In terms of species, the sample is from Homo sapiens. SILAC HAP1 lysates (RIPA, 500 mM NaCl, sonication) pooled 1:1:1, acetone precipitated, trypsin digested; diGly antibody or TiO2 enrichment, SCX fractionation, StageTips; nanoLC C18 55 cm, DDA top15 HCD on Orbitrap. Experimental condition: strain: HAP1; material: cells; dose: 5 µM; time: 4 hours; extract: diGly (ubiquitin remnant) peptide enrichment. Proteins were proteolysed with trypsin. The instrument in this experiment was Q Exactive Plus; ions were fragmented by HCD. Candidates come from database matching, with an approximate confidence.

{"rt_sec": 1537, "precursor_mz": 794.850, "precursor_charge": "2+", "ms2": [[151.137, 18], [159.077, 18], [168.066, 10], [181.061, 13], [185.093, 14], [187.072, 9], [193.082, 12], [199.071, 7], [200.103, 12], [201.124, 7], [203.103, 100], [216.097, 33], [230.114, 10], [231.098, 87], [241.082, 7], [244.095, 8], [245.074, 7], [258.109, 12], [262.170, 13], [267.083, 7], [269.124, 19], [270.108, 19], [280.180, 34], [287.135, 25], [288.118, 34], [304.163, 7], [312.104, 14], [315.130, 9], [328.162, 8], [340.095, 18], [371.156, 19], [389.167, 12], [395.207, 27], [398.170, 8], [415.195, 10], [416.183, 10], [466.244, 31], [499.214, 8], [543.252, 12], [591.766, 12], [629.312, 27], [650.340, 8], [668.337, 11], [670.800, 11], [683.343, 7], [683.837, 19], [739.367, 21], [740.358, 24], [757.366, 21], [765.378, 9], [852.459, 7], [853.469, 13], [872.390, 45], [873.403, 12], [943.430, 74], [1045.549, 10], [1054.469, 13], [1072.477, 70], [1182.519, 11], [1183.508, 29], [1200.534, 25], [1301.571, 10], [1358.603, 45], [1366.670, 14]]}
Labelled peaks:
* 203.103 = a2
* 231.098 = b2
* 943.430 = y8
* 1072.477 = y9
* 872.390 = y7
* 1358.603 = y12
* 288.118 = b3
* 280.180 = y2
* 466.244 = y4
* 1183.508 = y10-NH3
* 395.207 = y3
* 629.312 = y5
* 287.135 = internal GTQ
* 1200.534 = y10
* 757.366 = y6
* 739.367 = y6-H2O
* 269.124 = internal GTQ-H2O
* 270.108 = b3-H2O
* 371.156 = b4-H2O
* 159.077 = internal GT
* 151.137 = y1
* 1054.469 = y9-H2O
* 262.170 = y2-H2O
* 389.167 = b4
* 591.766 = y10-H2O++
* 258.109 = internal QE
* 1182.519 = y10-H2O
* 670.800 = y12-H2O++
* 230.114 = internal TQ
* 1301.571 = y11
* 187.072 = internal EG
* 315.130 = internal ADQ
* 499.214 = b5-H2O
* 245.074 = internal DE
Proposed peptides: {"TEGTQEADQYADEK[Label:2H(4)]": 0.99}
Modified residues: a SILAC label on K14 | Calculated monoisotopic mass: 1587.6838 Da | Share of listed intensity explained: 73% | Backbone bonds with an ion: 12 of 13 | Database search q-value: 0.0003 | Protein's organism: Homo sapiens | Order not shown by the fragments: T1-E2